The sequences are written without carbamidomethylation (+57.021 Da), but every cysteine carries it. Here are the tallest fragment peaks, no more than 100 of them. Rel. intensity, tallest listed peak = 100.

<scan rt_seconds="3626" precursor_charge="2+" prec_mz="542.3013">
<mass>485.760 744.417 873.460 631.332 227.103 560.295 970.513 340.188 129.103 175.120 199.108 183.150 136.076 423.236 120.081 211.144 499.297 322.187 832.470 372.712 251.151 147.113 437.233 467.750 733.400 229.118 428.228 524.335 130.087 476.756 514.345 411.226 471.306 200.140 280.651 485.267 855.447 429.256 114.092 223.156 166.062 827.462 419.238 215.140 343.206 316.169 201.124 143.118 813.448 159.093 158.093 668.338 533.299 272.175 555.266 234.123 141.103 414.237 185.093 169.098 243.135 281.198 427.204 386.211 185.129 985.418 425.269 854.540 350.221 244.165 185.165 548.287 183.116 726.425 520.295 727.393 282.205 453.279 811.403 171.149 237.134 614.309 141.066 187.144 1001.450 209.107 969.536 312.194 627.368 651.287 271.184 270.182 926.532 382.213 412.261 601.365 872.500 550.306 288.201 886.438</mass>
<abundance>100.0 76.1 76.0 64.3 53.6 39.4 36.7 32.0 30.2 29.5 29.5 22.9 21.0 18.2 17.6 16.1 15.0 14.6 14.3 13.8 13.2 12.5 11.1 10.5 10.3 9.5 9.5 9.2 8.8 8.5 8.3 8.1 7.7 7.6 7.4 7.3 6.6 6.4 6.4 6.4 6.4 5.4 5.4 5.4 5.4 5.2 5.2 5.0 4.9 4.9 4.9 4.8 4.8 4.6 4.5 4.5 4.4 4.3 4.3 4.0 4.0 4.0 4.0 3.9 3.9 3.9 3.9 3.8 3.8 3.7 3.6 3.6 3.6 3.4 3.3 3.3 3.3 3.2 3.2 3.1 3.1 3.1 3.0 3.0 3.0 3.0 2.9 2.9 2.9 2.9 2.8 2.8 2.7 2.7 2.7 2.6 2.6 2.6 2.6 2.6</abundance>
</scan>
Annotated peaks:
m/z 175.120: y1 +R
m/z 322.187: y2 +F
m/z 423.236: y3 +T
m/z 560.295: y4 +H
m/z 280.651: y4++
m/z 631.332: y5 +A
m/z 316.169: y5++
m/z 744.417: y6 +L
m/z 372.712: y6++
m/z 873.460: y7 +E
m/z 437.233: y7++
m/z 970.513: y8 +P
m/z 485.760: y8++
m/z 211.144: b2 +LP
m/z 340.188: b3 +E
m/z 158.093: y1-NH3
m/z 614.309: y5-NH3
m/z 727.393: y6-NH3
m/z 855.447: y7-H2O
m/z 428.228: y7-H2O++
m/z 476.756: y8-H2O++
m/z 183.150: a2
m/z 312.194: a3
m/z 533.299: precursor-H2O++
m/z 185.129: int(LA)
m/z 199.108: int(PE-CO)
m/z 215.140: int(EL-CO)
m/z 227.103: int(PE)
m/z 243.135: int(EL)
m/z 411.226: int(PELA)
m/z 548.287: int(PELAH)
m/z 120.081: imm(F)
Potential peptides:
  LPELAHTFR, 0.99
Monoisotopic mass: 1082.5873 Da; Mass error: +0.7 ppm; Matched intensity: 65%; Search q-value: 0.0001; Protein match: Dolichyl-diphosphooligosaccharide--protein glycosyltransferase subunit 2 (A0A8R2AKK8); Organism: Bombyx mori; Precursor neutral mass: 1082.588 Da; Order not fixed by the main ion series: none

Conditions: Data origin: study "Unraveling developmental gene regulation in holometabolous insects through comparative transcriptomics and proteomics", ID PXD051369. Sample organism: Bombyx mori. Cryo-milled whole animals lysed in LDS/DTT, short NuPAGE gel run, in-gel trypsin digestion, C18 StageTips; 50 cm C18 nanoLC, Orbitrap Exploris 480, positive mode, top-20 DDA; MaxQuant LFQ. Sample conditions: material: whole animal; time: pupa, day 3 post-pupation; stage: pupa. Peptides were produced with trypsin as the protease. The fragmentation method was HCD, and the measurements were made on Orbitrap Exploris 480.